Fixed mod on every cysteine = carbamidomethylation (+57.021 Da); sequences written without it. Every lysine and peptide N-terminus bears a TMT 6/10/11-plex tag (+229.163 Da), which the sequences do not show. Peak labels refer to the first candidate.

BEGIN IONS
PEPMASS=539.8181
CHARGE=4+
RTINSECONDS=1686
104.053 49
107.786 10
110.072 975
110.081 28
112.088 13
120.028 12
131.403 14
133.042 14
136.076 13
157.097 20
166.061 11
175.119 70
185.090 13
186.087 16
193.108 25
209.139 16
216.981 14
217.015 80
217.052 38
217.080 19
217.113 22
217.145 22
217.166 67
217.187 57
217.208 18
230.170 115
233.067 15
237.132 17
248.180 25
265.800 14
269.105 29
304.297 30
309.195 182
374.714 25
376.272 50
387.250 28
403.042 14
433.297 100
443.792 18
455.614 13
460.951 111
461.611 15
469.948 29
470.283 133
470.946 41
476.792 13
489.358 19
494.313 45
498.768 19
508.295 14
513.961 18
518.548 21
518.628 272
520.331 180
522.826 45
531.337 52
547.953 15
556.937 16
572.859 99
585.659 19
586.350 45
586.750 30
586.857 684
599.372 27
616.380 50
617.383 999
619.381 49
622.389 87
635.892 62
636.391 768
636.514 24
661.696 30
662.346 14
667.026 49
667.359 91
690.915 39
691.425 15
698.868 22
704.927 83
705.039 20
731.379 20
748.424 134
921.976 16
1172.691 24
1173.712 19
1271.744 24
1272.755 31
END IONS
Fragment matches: y1+ = 376.272, y2+ = 433.297, y3+ = 520.331, y4+ = 617.383, y4++ = 309.195, y5+ = 748.424, y5++ = 374.714, b3++ = 387.250, b4++ = 443.792, b5++ = 494.313, b6++ = 522.826, b7++ = 586.857, b8++ = 636.391, b9++ = 704.927, b9+++ = 470.283, b10+++ = 513.961, y4-H2O+ = 599.372, internal PS-CO = 157.097, internal PS = 185.090, internal GQ = 186.087, internal HM = 269.105, imm(M) = 104.053, imm(H) = 110.072, whole tag = 230.170
Call: KGEITGQVHMPSGK (prob. 0.99)
Molecular formula: C86[13C]12H165N22[15N]3O26S | Theoretical neutral mass: 2155.2392 Da | Precursor mass error: +1.9 ppm | Explained intensity: 68% | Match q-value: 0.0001 | Protein's organism: Rattus norvegicus | Stretches of unproven order: K1-E3

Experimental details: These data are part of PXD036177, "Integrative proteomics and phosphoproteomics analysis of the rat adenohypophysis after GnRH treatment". The specimen is from Rattus norvegicus. The study asks how gonadotropin-releasing hormone (GnRH) stimulation changes protein abundance and protein phosphorylation in the rat adenohypophysis, in relation to FSH synthesis and secretion. Male rats received a GnRH analog (gonadorelin) or served as negative controls, three pooled replicates per group. Samples were TMT-labelled, combined, fractionated by high-pH HPLC and analysed for the proteome and an IMAC-enriched phosphoproteome. Recorded for this sample: material: adenohypophysis; multiplexed conditions: negative control and GnRH (gonadorelin) treated. Proteins were subjected to digestion with trypsin. Fragmentation by HCD; spectra measured on Q Exactive HF.